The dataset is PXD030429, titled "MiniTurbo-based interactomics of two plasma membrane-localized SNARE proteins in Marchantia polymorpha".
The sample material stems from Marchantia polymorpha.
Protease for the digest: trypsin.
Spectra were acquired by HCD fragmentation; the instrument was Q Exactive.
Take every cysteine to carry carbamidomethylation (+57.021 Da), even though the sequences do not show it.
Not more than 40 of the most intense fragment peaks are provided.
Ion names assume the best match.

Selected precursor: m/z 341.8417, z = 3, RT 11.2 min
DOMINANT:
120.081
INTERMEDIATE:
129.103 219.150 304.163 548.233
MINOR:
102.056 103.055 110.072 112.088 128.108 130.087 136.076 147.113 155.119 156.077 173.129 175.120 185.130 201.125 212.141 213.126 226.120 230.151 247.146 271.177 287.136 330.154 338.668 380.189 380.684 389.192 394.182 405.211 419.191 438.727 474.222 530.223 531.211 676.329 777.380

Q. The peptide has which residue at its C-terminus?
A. R = arginine.

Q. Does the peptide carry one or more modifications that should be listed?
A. No.

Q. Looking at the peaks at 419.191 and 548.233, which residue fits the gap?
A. Gap 129.042: glutamate (E), residue mass 129.043.

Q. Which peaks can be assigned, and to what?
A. {"175.12": "y1 +R", "304.16": "y2 +E", "419.19": "y3 +D", "548.23": "y4 +E", "676.33": "y5 +K", "338.67": "y5^2", "777.38": "y6 +T", "389.19": "y6^2", "438.73": "y7^2 +V", "247.15": "b2 +FV", "287.14": "y2-17", "530.22": "y4-18", "531.21": "y4-17", "330.15": "y5-17^2", "380.19": "y6-18^2", "219.15": "a2", "173.13": "int. VT-28", "201.13": "int. VT", "212.14": "int. TK-18", "230.15": "int. TK", "474.22": "int. TKED", "102.06": "E immonium", "112.09": "R-17 immonium", "120.08": "F immonium"}

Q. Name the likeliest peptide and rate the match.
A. FVTKEDER, probability 99%

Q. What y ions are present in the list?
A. y1, y2, y3, y4, y5, y6 and y7.

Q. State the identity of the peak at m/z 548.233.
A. What appears at m/z 548.233 is y4, namely the last 4 residues (EDER), charge 1+.

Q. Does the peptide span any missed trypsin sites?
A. 1 skipped, after K4.